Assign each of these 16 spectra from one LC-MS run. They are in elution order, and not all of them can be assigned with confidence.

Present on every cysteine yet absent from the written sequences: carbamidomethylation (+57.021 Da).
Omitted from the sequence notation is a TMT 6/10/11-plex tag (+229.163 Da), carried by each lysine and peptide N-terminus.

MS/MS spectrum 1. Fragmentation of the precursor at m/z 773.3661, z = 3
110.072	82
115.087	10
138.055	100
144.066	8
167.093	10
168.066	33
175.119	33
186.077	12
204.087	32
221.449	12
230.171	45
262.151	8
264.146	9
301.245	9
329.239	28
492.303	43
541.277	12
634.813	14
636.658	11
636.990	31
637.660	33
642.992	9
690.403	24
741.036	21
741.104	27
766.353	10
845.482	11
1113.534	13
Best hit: VYPTPGHGS(ph)PQESSSHVSR
Posterior probability: 0.80
Marked peaks: Imm-H at 110.072, y1 at 175.119, tag ion at 230.171, y2 at 262.151, a1 at 301.245, b1 at 329.239, b2 at 492.303, b4 at 690.403, y10 at 1113.534

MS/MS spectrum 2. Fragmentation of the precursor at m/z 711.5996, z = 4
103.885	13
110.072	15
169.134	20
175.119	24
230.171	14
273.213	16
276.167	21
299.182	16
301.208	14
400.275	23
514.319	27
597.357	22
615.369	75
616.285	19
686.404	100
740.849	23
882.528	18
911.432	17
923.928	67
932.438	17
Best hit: AVNTAPVPGQTPHDES(ph)DRRTETR
Posterior probability: 0.45
Alternatives: AVNTAPVPGQTPHDESDRRT(ph)ETR 0.25; AVNTAPVPGQT(ph)PHDESDRRTETR 0.15; AVNTAPVPGQTPHDESDRRTET(ph)R 0.05
Marked peaks, assuming the first: Imm-H at 110.072, y1 at 175.119, tag ion at 230.171, a1 at 273.213, y2 at 276.167, b1 at 301.208, b2 at 400.275, b3 at 514.319, b4-H2O at 597.357, b4 at 615.369, b5 at 686.404, y12-H3PO4++ at 740.849, b7 at 882.528, y16-H3PO4++ at 932.438

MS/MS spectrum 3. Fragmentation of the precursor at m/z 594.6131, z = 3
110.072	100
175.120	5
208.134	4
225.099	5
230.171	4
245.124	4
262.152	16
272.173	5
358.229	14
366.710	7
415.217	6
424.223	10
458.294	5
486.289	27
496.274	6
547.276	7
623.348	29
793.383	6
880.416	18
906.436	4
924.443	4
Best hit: QQHHS(ph)YTSLESR
Posterior probability: 0.40
Alternatives: QQHHSYT(ph)SLESR 0.40; QQHHSYTS(ph)LESR 0.15
Marked peaks, assuming the first: Imm-H at 110.072, y1 at 175.120, tag ion at 230.171, y2-NH3 at 245.124, y2 at 262.152, b1 at 358.229, b5-H3PO4++ at 415.217, a2 at 458.294, b2 at 486.289, b7-H3PO4++ at 547.276, b3 at 623.348, y8-H3PO4 at 924.443

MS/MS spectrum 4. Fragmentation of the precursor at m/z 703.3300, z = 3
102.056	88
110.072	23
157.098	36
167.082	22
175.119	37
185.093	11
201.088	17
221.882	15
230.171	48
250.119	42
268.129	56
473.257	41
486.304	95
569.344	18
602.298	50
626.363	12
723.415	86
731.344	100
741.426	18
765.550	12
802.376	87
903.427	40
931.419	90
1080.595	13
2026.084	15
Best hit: ENEEAEPSTAPGT(ph)PTLR
Posterior probability: 0.95
Intensity explained: 82%
Marked peaks: Imm-E at 102.056, int(PS-CO) at 157.098, int(PS-H2O) at 167.082, y1 at 175.119, int(PS) at 185.093, int(EA) at 201.088, tag ion at 230.171, b2 at 473.257, y4 at 486.304, y5-H3PO4 at 569.344, b3 at 602.298, y6-H3PO4 at 626.363, y7-H3PO4 at 723.415, b4 at 731.344, b5 at 802.376, a6 at 903.427, b6 at 931.419

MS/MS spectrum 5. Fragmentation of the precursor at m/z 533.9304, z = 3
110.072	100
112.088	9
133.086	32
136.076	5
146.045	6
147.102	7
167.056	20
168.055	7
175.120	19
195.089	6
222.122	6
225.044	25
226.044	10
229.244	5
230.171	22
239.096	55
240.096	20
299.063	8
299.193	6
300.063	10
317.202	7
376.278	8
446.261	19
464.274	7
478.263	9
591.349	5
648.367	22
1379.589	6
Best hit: SFPSS(ph)HGLTTTR
Posterior probability: 0.50
Alternatives: SFPS(ph)SHGLTTTR 0.45
Marked peaks, assuming the first: Imm-H at 110.072, Imm-R-NH3 at 112.088, y1 at 175.120, int(HG) at 195.089, tag ion at 230.171, b1 at 317.202, b2-H2O at 446.261, b2 at 464.274, y4 at 478.263, y5 at 591.349, b4 at 648.367

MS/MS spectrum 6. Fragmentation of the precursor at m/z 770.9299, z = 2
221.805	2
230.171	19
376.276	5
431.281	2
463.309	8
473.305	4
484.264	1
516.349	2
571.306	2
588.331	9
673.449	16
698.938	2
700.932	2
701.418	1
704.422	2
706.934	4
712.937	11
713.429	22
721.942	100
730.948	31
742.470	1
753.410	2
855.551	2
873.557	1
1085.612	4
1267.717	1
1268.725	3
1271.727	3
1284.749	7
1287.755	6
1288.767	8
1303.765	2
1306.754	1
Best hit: SRDLS(ph)PISK
Posterior probability: 0.99
Intensity explained: 58%
Marked peaks: tag ion at 230.171, y1 at 376.276, y2 at 463.309, b2 at 473.305, b3-NH3 at 571.306, b3 at 588.331, y4 at 673.449, b4 at 701.418, parent-H3PO4++ at 721.942, y5-H3PO4 at 742.470, y6-H3PO4 at 855.551

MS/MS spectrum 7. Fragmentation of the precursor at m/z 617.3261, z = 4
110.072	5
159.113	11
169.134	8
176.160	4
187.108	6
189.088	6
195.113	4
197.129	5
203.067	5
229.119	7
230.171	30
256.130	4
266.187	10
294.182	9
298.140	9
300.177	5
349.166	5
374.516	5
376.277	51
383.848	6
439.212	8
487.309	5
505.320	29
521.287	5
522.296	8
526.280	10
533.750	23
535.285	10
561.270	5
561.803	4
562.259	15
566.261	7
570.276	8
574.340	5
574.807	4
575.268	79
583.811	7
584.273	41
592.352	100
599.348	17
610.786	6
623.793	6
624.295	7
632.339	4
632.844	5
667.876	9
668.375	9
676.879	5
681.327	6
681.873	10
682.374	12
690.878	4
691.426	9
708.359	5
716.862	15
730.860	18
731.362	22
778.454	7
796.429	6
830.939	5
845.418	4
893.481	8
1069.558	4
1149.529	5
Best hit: SGRS(ph)PTGNTPPVIDSVSEK
Posterior probability: 0.85
Alternatives: S(ph)GRSPTGNTPPVIDSVSEK 0.15
Intensity explained: 78%
Marked peaks, assuming the first: int(SV-CO) at 159.113, int(PV-CO) at 169.134, int(SV) at 187.108, int(PP) at 195.113, int(PV) at 197.129, int(DS) at 203.067, int(ID) at 229.119, tag ion at 230.171, int(PTG) at 256.130, int(PPV) at 294.182, b4-H3PO4++ at 300.177, b4++ at 349.166, y1 at 376.277, b6-H2O++ at 439.212, y2-H2O at 487.309, y2 at 505.320, int(PPVID) at 522.296, b8++ at 533.750, b9-H3PO4++ at 535.285, y3-H2O at 574.340, b9-H2O++ at 575.268, b10-H3PO4++ at 583.811, b9++ at 584.273, y3 at 592.352, b4-H3PO4 at 599.348, b10-H2O++ at 623.793, b10-H2O++ isotope at 624.295, b11-H3PO4++ at 632.339, b11-H3PO4++ isotope at 632.844, b11++ at 681.327, b12-H3PO4++ at 681.873, b12-H3PO4++ isotope at 682.374, y4 at 691.426, b12++ at 730.860, b12++ isotope at 731.362, y5 at 778.454, y6 at 893.481, b9-H3PO4 at 1069.558, b9-H2O at 1149.529

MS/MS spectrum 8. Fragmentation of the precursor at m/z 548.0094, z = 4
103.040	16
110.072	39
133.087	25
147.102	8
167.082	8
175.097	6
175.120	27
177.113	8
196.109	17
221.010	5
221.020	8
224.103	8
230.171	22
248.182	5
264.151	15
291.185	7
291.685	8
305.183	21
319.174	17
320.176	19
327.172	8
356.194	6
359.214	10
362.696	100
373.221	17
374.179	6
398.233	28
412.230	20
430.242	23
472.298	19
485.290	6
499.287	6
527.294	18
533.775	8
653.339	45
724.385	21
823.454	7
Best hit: EIHDVAGDGDSLGS(ph)PGPTR
Posterior probability: 0.99
Intensity explained: 67%
Marked peaks: Imm-H at 110.072, y1 at 175.120, tag ion at 230.171, y5++ at 264.151, b3++ at 305.183, y7-H3PO4++ at 327.172, y3-NH3 at 356.194, b1 at 359.214, b4++ at 362.696, y3 at 373.221, b5++ at 412.230, y4 at 430.242, b2 at 472.298, y5 at 527.294, b8++ at 533.775, y7-H3PO4 at 653.339, b4 at 724.385, b5 at 823.454

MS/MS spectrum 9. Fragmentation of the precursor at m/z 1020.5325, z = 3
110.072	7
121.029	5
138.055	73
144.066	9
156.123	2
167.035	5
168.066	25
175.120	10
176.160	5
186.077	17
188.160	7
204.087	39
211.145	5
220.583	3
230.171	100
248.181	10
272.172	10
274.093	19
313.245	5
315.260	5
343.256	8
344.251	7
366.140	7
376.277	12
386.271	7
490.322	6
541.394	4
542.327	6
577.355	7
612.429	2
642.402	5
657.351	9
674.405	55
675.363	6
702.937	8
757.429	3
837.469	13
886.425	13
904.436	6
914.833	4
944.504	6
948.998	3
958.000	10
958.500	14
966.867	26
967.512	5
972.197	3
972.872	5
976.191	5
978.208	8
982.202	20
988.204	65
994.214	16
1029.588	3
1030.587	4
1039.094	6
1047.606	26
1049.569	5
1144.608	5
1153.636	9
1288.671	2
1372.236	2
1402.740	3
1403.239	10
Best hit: RSSDGGDGEGS(ph)ELVKPLYPSNK
Posterior probability: 0.90
Intensity explained: 38%
Marked peaks: tag ion at 230.171, y1 at 376.277, b1 at 386.271, y2 at 490.322, b3-H2O at 542.327, y3 at 577.355, b4-H2O at 657.351, y4 at 674.405, b4 at 675.363, y8++ at 702.937, y5 at 837.469, b7-H2O at 886.425, b7 at 904.436, b15-H3PO4++ at 958.000, b15-H3PO4++ isotope at 958.500, y7-H2O at 1029.588, y7-NH3 at 1030.587, y7 at 1047.606, b18-H3PO4++ at 1144.608, y21-H3PO4++ at 1288.671

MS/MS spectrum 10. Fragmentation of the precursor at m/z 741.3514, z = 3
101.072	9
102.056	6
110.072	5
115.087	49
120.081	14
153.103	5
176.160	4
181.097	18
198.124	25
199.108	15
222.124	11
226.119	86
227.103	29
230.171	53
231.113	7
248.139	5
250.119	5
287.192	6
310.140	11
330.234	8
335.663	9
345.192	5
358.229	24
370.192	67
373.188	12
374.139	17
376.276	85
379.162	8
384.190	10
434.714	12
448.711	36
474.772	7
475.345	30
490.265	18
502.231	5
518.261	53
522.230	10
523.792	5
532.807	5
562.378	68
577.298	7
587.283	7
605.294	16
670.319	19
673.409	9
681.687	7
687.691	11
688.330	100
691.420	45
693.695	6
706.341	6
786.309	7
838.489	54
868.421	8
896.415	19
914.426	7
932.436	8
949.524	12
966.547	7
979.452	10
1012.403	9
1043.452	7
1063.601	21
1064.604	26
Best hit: GACST(ph)PEM(ox)PQFESVK
Posterior probability: 0.98
Intensity explained: 70%
Marked peaks: Imm-Q at 101.072, Imm-E at 102.056, Imm-F at 120.081, int(PQ-CO) at 198.124, int(PE-CO) at 199.108, int(PQ) at 226.119, int(PE) at 227.103, tag ion at 230.171, b1 at 287.192, a2 at 330.234, b2 at 358.229, int(PQF) at 373.188, int(PEM(ox)) at 374.139, y1 at 376.276, y6-H2O++ at 474.772, y2 at 475.345, a3 at 490.265, int(PQFE) at 502.231, b3 at 518.261, y7-NH3++ at 523.792, y3 at 562.378, a4 at 577.298, b4-H2O at 587.283, b4 at 605.294, y4-H2O at 673.409, b5-H3PO4 at 688.330, y4 at 691.420, b5 at 786.309, y5 at 838.489, b7-H3PO4 at 914.426, y6-NH3 at 949.524, y6 at 966.547, b7 at 1012.403, y7 at 1063.601, y7 isotope at 1064.604

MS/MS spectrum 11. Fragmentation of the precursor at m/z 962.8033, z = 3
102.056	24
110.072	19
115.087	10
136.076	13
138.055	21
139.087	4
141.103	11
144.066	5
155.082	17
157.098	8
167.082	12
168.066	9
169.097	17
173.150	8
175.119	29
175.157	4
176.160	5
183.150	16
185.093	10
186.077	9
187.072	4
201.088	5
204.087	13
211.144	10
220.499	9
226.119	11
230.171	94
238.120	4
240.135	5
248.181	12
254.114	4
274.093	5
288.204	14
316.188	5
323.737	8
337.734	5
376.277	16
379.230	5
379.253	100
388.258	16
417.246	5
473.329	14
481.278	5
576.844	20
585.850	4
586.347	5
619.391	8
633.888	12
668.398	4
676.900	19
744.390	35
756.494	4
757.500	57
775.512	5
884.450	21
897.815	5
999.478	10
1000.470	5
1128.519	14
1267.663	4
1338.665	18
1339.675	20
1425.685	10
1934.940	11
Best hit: SKTPPS(ph)NLSPIEDAS(ph)PTEELR
Posterior probability: 0.60
Alternatives: SKT(ph)PPSNLSPIEDAS(ph)PTEELR 0.30; SKTPPSNLS(ph)PIEDAS(ph)PTEELR 0.05
Marked peaks, assuming the first: Imm-E at 102.056, int(SP-CO) at 157.098, int(SP-H2O) at 167.082, y1 at 175.119, int(PI-CO) at 183.150, int(SP) at 185.093, int(DA) at 187.072, int(PI) at 211.144, tag ion at 230.171, y2 at 288.204, b2++ at 337.734, b3-H2O++ at 379.253, b3++ at 388.258, y3 at 417.246, b7-H3PO4++ at 576.844, b9-H3PO4++ at 676.900, y6 at 744.390, b3-H2O at 757.500, b3 at 775.512, y8-H3PO4 at 884.450, y9-H3PO4 at 999.478, y10-H3PO4 at 1128.519, y12-H3PO4 at 1338.665, y12-H3PO4 isotope at 1339.675, y13-H3PO4 at 1425.685

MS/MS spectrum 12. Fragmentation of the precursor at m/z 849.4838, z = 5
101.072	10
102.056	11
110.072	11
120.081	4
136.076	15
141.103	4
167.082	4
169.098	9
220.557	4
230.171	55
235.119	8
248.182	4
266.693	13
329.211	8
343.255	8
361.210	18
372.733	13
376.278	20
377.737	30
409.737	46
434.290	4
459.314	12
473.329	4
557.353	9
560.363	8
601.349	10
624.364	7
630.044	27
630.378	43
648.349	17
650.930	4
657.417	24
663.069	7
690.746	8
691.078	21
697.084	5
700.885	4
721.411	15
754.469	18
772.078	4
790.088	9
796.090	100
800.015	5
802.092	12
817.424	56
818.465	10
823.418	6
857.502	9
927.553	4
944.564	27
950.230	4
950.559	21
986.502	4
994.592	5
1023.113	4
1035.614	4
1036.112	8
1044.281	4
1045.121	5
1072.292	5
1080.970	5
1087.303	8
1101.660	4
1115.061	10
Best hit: VKKQELANSSDVTLPDRPLS(ph)PPLTAPPTM(ox)K
Posterior probability: 0.45
Alternatives: VKKQELANSSDVT(ph)LPDRPLSPPLTAPPTM(ox)K 0.30; VKKQELANSSDVTLPDRPLSPPLT(ph)APPTM(ox)K 0.05
Marked peaks, assuming the first: Imm-Q at 101.072, Imm-E at 102.056, tag ion at 230.171, y4-CH4SO++ at 329.211, y4++ at 361.210, y1 at 376.278, y5-CH4SO++ at 377.737, y5++ at 409.737, b5+++ at 434.290, y2-CH4SO at 459.314, y3-CH4SO at 560.363, y3 at 624.364, b11+++ at 630.044, b11+++ isotope at 630.378, b5++ at 650.930, y4-CH4SO at 657.417, b12+++ at 663.069, y4 at 721.411, y5-CH4SO at 754.469, b8++ at 800.015, y5 at 818.465, b11++ at 944.564, b13-H2O++ at 1035.614, b13-NH3++ at 1036.112

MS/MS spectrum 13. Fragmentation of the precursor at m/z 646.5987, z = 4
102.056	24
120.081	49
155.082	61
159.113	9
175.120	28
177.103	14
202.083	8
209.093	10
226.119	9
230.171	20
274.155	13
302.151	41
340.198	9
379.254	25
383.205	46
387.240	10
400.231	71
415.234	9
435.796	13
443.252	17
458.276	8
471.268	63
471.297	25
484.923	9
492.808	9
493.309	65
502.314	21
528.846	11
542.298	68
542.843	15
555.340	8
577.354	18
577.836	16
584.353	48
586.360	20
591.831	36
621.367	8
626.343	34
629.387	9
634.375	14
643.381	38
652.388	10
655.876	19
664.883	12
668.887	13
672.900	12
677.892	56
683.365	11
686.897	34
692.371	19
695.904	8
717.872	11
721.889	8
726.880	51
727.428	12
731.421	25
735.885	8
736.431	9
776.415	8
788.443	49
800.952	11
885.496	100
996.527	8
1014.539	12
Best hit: KTS(ph)LDVSNSVEPGFLAPGAR
Posterior probability: 0.65
Alternatives: KT(ph)SLDVSNSVEPGFLAPGAR 0.30
Marked peaks, assuming the first: Imm-E at 102.056, Imm-F at 120.081, int(PG) at 155.082, y1 at 175.120, int(SN) at 202.083, int(APG) at 226.119, tag ion at 230.171, int(PGF) at 302.151, b3-H3PO4++ at 379.254, y4-NH3 at 383.205, y4 at 400.231, int(PGFL) at 415.234, b4-H3PO4++ at 435.796, y9++ at 443.252, y5 at 471.268, b5-H3PO4++ at 493.309, b5++ at 542.298, b6-H3PO4++ at 542.843, y6 at 584.353, b7-H3PO4++ at 586.360, b6++ at 591.831, b7-H2O++ at 626.343, b8-H3PO4++ at 643.381, b8-H2O++ at 683.365, b9-H3PO4++ at 686.897, b8++ at 692.371, b9-H2O++ at 726.880, y7 at 731.421, b9++ at 735.885, b10-H3PO4++ at 736.431, b10-H2O++ at 776.415, y8 at 788.443, b11-H3PO4++ at 800.952, y9 at 885.496, y10-H2O at 996.527, y10 at 1014.539

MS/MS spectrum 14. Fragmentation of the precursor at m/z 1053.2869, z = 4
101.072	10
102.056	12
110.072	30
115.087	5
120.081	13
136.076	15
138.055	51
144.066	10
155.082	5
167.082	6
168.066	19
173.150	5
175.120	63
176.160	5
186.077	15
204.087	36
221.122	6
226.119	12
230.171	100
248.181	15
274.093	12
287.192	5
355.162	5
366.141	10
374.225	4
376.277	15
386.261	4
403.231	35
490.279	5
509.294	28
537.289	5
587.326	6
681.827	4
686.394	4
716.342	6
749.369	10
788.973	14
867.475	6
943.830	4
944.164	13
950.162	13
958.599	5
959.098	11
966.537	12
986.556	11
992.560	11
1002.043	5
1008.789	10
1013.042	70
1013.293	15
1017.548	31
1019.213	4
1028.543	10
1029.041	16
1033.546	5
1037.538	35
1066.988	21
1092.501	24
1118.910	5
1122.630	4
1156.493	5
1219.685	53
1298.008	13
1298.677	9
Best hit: GSYM(ox)EVEDNRS(ph)QVETEDLILKPGVVHVIDIDR
Posterior probability: 0.50
Alternatives: GSYM(ox)EVEDNRSQVET(ph)EDLILKPGVVHVIDIDR 0.20; GSY(ph)M(ox)EVEDNRSQVETEDLILKPGVVHVIDIDR 0.15
Marked peaks, assuming the first: Imm-Q at 101.072, Imm-E at 102.056, Imm-H at 110.072, Imm-Y at 136.076, y1 at 175.120, tag ion at 230.171, b1 at 287.192, b2 at 374.225, y3 at 403.231, int(PGVVH) at 490.279, a3 at 509.294, b3 at 537.289, b5-CH4SO at 749.369, y12++ at 788.973, y7 at 867.475, y15++ at 958.599, y8 at 966.537, b8-CH4SO at 1092.501, y10 at 1122.630, b8 at 1156.493, y11 at 1219.685

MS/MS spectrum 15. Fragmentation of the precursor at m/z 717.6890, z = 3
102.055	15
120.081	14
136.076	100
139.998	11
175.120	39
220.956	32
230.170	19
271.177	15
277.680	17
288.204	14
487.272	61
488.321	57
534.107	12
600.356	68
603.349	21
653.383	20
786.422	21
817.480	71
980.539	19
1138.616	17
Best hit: TSS(ph)IADEGTYTLDSILR
Posterior probability: 0.45
Alternatives: TS(ph)SIADEGTYTLDSILR 0.35; T(ph)SSIADEGTYTLDSILR 0.20
Marked peaks, assuming the first: Imm-E at 102.055, Imm-Y at 136.076, y1 at 175.120, tag ion at 230.170, y2-NH3 at 271.177, y2 at 288.204, b3-H3PO4 at 487.272, y4 at 488.321, b4-H3PO4 at 600.356, y5 at 603.349, b6-H3PO4 at 786.422, y7 at 817.480, y8 at 980.539, y10 at 1138.616

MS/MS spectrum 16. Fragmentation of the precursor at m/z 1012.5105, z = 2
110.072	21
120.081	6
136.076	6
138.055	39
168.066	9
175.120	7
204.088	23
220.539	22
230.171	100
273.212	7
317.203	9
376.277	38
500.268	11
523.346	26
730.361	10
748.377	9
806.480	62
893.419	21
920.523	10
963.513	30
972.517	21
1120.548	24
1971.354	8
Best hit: SNS(ph)TEYLNPWFK
Posterior probability: 0.80
Alternatives: SNST(ph)EYLNPWFK 0.15
Marked peaks, assuming the first: Imm-F at 120.081, Imm-Y at 136.076, tag ion at 230.171, b1 at 317.203, y1 at 376.277, b3-H3PO4 at 500.268, y2 at 523.346, b5-H3PO4 at 730.361, y4 at 806.480, b6-H3PO4 at 893.419, y5 at 920.523, parent-H3PO4++ at 963.513, b8-H3PO4 at 1120.548

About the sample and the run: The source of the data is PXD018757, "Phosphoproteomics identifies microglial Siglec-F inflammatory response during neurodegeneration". Species sampled: Mus musculus. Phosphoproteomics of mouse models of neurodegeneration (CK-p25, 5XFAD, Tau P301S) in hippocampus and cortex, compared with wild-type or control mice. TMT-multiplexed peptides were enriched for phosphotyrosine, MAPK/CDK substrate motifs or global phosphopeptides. Digestion of the proteins employed trypsin. Which fragmentation method? HCD.